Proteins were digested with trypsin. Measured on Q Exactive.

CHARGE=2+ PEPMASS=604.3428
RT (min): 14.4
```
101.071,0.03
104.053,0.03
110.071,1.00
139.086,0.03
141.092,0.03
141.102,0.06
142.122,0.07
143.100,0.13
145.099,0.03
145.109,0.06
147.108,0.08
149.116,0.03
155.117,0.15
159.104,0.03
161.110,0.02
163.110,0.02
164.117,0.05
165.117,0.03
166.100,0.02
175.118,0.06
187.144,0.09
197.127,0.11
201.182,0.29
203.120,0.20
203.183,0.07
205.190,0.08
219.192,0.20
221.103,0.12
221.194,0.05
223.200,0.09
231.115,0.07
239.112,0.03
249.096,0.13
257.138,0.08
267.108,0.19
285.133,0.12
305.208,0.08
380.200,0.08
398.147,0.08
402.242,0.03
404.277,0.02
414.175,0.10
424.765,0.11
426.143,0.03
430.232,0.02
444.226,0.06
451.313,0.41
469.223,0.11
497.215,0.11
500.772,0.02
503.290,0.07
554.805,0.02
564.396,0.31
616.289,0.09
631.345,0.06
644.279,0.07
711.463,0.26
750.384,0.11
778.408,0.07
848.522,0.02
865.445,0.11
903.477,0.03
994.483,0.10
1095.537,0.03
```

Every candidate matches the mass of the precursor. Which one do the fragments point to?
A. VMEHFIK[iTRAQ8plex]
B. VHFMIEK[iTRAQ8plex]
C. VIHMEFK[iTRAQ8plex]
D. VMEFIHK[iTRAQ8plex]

VMEHFIK[iTRAQ8plex] (A).

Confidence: 0.99
Fragment annotation: [(104.053, "imm. M"), (110.071, "imm. H"), (203.120, "a2"), (231.115, "b2"), (239.112, "internal-EH-CO"), (249.096, "internal-EH-H2O"), (257.138, "internal-HF-CO"), (267.108, "internal-EH"), (285.133, "internal-HF"), (305.208, "tag ion"), (398.147, "internal-MEH"), (414.175, "internal-EHF"), (424.765, "y4++"), (451.313, "y1"), (497.215, "b4"), (554.805, "y6++"), (564.396, "y2"), (616.289, "a5"), (644.279, "b5"), (711.463, "y3"), (848.522, "y4")]